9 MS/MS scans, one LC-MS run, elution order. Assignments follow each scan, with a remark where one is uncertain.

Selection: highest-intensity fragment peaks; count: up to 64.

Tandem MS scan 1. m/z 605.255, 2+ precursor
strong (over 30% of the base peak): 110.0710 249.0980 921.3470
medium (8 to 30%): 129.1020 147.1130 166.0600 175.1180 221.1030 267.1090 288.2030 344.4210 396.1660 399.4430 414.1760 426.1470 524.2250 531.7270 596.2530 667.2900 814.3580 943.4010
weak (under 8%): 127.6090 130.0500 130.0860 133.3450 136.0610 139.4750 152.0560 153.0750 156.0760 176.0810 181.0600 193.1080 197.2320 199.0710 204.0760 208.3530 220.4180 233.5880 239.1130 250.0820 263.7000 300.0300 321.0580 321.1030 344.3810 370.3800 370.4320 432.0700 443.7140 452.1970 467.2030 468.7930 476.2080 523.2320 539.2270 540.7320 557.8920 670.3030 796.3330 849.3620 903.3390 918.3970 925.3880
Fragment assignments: y1 +K = 147.1130 | y5 = 796.3330 | y6 +F = 943.4010 | y7²⁺ +H = 540.7320 | b2 +EH = 267.1090 | b3 +F = 414.1760 | y1-H2O = 129.1020 | y1-NH3 = 130.0860 | b2-H2O = 249.0980 | b3-H2O = 396.1660 | b4-H2O = 467.2030 | b5-H2O = 524.2250 | a2 = 239.1130 | precursor-H2O²⁺ = 596.2530 | immonium H = 110.0710
Best hit: EHFAGLC(gsh)K, probability 90%
Explained intensity: 32%
Protein: Histidine--tRNA ligase (hisS, P60908)

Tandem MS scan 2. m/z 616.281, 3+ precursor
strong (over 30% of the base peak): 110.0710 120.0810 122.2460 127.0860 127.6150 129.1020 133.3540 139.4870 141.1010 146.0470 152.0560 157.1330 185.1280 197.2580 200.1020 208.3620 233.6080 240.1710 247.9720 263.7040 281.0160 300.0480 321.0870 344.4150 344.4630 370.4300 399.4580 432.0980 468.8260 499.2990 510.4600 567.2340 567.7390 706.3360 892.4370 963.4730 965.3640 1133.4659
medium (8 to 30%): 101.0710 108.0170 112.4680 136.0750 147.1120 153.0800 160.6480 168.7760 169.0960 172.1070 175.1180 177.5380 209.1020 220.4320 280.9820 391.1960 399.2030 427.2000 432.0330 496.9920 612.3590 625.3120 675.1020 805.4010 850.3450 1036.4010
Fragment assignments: y1 +R = 175.1180 | y4 +PQV = 499.2990 | y6 +C(cys)E = 850.3450 | y7 +D = 965.3640 | y8 +A = 1036.4010 | y9 +P = 1133.4659 | y9²⁺ = 567.2340 | b2 +QA = 200.1020 | b4-NH3 = 427.2000 | b7-H2O = 625.3120 | a1 = 101.0710 | a2 = 172.1070 | y9²⁺ M+1 = 567.7390
Best hit: QAMIAAGAPADC(cys)EPQVR, probability 40%

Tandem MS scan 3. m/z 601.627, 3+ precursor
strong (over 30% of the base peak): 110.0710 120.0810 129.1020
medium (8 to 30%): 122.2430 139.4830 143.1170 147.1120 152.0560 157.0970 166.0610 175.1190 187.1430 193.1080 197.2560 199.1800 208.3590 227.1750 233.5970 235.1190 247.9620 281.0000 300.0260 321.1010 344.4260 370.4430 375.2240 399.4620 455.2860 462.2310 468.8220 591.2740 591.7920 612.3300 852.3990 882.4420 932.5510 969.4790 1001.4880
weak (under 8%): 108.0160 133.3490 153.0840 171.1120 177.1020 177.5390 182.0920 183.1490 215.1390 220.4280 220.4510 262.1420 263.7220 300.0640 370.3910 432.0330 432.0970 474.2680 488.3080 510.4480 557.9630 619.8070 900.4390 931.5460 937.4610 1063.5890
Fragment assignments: y1 +R = 175.1190 | y4 +EGT = 462.2310 | y5 +E = 591.2740 | y11²⁺ = 619.8070 | y15²⁺ = 852.3990 | b2 +VG = 157.0970 | a2 = 129.1020 | immonium F = 120.0810
Best hit: VGFFNPIASEKEEGTR with a sodium ion in place of a proton (+21.982 Da); the site is not settled, probability 40%

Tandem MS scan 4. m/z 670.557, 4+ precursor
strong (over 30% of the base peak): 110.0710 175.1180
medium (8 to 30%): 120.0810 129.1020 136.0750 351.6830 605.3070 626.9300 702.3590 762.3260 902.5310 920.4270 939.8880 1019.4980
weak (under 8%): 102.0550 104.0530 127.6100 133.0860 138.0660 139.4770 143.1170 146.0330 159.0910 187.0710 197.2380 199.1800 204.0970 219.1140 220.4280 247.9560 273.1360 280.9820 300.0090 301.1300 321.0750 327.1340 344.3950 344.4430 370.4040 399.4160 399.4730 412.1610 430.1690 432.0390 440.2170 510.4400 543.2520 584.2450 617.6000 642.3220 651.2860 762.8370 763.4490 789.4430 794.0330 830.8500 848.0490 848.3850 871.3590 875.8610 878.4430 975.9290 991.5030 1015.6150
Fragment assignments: y1 +R = 175.1180 | y5 = 605.3070 | y6 +P = 702.3590 | y6²⁺ = 351.6830 | y13²⁺ = 762.3260 | y14²⁺ +H = 830.8500 | y21³⁺ = 848.0490 | b2 +HY = 301.1300 | b3 +E = 430.1690 | b4 +I = 543.2520 | b5 +V = 642.3220 | b7 +FM = 920.4270 | b8 +V = 1019.4980 | b14²⁺ = 875.8610 | b14³⁺ = 584.2450 | b15²⁺ +Q = 939.8880 | b15³⁺ = 626.9300 | b3-H2O = 412.1610 | a2 = 273.1360 | a8 = 991.5030 | immonium E = 102.0550 | immonium M = 104.0530 | immonium H = 110.0710 | immonium F = 120.0810 | immonium Y = 136.0750 | y21³⁺ M+1 = 848.3850
Best hit: HYEIVFMVHPDQSEQVPGMIER, carrying a potassium ion in place of a proton (+37.956 Da) at an undetermined site, probability 90%
Protein: Small ribosomal subunit protein bS6 (rpsF, P0A4D1)

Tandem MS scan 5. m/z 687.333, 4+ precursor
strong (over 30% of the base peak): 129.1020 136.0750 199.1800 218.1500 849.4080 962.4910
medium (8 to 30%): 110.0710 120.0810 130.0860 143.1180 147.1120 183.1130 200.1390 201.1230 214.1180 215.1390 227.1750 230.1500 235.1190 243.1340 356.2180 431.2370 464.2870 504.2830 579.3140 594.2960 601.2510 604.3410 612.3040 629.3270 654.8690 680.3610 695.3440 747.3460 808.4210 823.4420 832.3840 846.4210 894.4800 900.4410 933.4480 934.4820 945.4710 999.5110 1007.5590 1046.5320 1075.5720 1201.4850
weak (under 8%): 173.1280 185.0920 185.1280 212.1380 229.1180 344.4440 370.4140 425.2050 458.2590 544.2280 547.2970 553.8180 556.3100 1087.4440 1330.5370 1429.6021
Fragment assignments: y1 +K = 147.1120 | y2 +A = 218.1500 | y4 +FV = 464.2870 | y5 +D = 579.3140 | y6 +T = 680.3610 | y7 +Q = 808.4210 | y9 +NC(gsh) = 1330.5370 | y10 +V = 1429.6021 | b2 +TK = 230.1500 | b4 +ID = 458.2590 | b6 +GN = 629.3270 | b8 +YG = 849.4080 | b8²⁺ = 425.2050 | b9 +I = 962.4910 | b10 +I = 1075.5720 | y1-H2O = 129.1020 | y1-NH3 = 130.0860 | y2-H2O = 200.1390 | y2-NH3 = 201.1230 | b2-H2O = 212.1380 | b6-NH3 = 612.3040 | b8-NH3 = 832.3840 | b9-NH3 = 945.4710 | int. II-CO = 199.1800 | int. VN = 214.1180 | int. LE-CO = 215.1390 | int. II = 227.1750 | int. ID = 229.1180 | int. LE = 243.1340 | int. ILE = 356.2180 | immonium F = 120.0810 | immonium Y = 136.0750
Best hit: TKIDGNYGIILEVNC(gsh)QTDFVAK, probability 90%
Explained intensity: 66%
Protein: Elongation factor Ts (tsf, P0A6P3)

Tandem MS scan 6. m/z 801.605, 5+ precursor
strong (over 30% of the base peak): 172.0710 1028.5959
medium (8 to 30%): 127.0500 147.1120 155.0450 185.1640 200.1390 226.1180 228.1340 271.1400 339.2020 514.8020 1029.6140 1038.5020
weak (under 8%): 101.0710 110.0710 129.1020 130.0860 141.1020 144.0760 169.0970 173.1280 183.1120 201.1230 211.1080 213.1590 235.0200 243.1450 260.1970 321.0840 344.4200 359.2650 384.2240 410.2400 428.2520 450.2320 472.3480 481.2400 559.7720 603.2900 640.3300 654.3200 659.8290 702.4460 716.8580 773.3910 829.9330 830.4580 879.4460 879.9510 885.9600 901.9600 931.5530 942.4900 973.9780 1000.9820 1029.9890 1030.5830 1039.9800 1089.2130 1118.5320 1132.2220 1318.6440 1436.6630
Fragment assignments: y1 +K = 147.1120 | y2 +L = 260.1970 | y3 +V = 359.2650 | y4 +I = 472.3480 | y6 +TE = 702.4460 | y8 +TQ = 931.5530 | y9 +P = 1028.5959 | y9²⁺ = 514.8020 | y10 +C(gsh) = 1436.6630 | y17²⁺ = 1038.5020 | b2 +GN = 172.0710 | b3 +V = 271.1400 | b4 +I = 384.2240 | y1-H2O = 129.1020 | y1-NH3 = 130.0860 | y17-NH3²⁺ = 1029.9890 | b2-NH3 = 155.0450 | b5-NH3 = 481.2400 | a2 = 144.0760 | a3 = 243.1450 | int. PA-CO = 141.1020 | int. PA = 169.0970 | int. LS-CO = 173.1280 | int. LS-H2O = 183.1120 | int. VI-CO = 185.1640 | int. IN-CO = 200.1390 | int. LS = 201.1230 | int. VI = 213.1590 | int. PAG = 226.1180 | int. IN = 228.1340 | int. QLP = 339.2020 | int. QLPA = 410.2400 | int. INLS = 428.2520 | immonium Q = 101.0710 | immonium H = 110.0710
Best hit: GNVINLSLGFSHPVDHQLPAGITAEC(gsh)PTQTEIVLK, probability 40%

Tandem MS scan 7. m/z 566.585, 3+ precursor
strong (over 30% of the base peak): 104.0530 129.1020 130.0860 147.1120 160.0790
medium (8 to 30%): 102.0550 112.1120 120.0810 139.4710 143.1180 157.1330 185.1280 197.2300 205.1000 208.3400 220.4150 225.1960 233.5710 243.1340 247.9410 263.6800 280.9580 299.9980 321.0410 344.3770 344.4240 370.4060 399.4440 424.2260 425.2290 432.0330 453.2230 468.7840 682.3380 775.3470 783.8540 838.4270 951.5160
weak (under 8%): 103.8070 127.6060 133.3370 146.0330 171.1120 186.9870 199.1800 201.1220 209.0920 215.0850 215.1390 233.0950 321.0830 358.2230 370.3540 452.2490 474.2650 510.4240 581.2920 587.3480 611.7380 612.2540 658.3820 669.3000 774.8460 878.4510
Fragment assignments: y1 +K = 147.1120 | y13²⁺ = 783.8540 | b2 +MT = 233.0950 | y1-H2O = 129.1020 | y1-NH3 = 130.0860 | y13-H2O²⁺ = 774.8460 | y13-NH3²⁺ = 775.3470 | b2-H2O = 215.0850 | a2 = 205.1000 | immonium E = 102.0550 | immonium M = 104.0530 | immonium F = 120.0810
Best hit: MTESFAQLFEESLK with a calcium ion in place of two protons (+37.947 Da); the site is not settled, probability 25%

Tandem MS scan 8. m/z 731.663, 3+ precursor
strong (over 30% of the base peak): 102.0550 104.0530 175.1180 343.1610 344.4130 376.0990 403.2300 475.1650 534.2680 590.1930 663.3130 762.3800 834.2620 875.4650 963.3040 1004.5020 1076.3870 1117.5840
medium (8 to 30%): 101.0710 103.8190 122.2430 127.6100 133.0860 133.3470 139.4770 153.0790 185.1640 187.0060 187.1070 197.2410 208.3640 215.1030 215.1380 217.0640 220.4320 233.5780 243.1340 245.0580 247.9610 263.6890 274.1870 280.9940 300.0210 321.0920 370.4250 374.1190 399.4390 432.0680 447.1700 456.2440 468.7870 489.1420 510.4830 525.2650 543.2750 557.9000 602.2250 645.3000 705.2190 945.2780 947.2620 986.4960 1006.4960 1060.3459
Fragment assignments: y1 +R = 175.1180 | y2 +V = 274.1870 | y3 +E = 403.2300 | y4 +M = 534.2680 | y5 +E = 663.3130 | y6 +V = 762.3800 | y7 +L = 875.4650 | y8 +E = 1004.5020 | y9 +L = 1117.5840 | b2 +(+26)-CD = 245.0580 | b3 +M = 376.0990 | b4 +V = 475.1650 | b5 +D = 590.1930 | b6 +D = 705.2190 | b7 +E = 834.2620 | b8 +E = 963.3040 | b9 +L = 1076.3870 | y5-H2O = 645.3000 | y8-H2O = 986.4960 | a2 = 217.0640 | a4 = 447.1700 | int. VD-CO = 187.1070 | int. VD = 215.1030 | int. EL-CO = 215.1380 | int. EL = 243.1340 | int. DEE = 374.1190 | int. DDEE = 489.1420 | immonium E = 102.0550 | immonium M = 104.0530
Best hit: (+26)-CDMVDDEELLELVEMEVR, probability 85%
Explained intensity: 68%
Protein: Elongation factor Tu (tufA, P0A6N3)

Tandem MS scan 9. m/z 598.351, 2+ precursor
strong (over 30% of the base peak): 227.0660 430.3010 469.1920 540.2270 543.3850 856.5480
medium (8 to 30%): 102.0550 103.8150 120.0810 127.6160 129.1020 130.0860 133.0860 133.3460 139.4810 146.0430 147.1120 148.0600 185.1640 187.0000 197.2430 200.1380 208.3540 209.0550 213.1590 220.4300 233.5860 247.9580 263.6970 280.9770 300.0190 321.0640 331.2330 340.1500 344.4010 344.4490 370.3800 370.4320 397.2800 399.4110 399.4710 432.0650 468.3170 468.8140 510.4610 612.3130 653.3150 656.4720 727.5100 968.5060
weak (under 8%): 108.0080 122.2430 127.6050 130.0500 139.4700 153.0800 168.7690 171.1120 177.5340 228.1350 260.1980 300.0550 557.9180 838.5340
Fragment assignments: y1 +K = 147.1120 | y2 +L = 260.1980 | y3 +A = 331.2330 | y4 +V = 430.3010 | y5 +L = 543.3850 | y6 +L = 656.4720 | y7 +A = 727.5100 | y8 +E = 856.5480 | b2 +EN(-nh3) = 227.0660 | b3 +L = 340.1500 | b4 +E = 469.1920 | b5 +A = 540.2270 | b6 +L = 653.3150 | y1-H2O = 129.1020 | y1-NH3 = 130.0860 | y8-H2O = 838.5340 | b2-H2O = 209.0550 | a1 = 102.0550 | int. VA = 171.1120 | int. LV-CO = 185.1640 | int. LV = 213.1590 | int. ALLV = 397.2800
Best hit: EN(-nh3)LEALLVALK, probability 75%

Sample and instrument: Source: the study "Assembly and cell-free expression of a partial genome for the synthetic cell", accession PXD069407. Experimental condition: material: cell-free expression reaction (PURE system); time: 16 h at 37 °C; extract: tryptic digest. The peptides result from digestion with trypsin. The measurements were made on Q Exactive.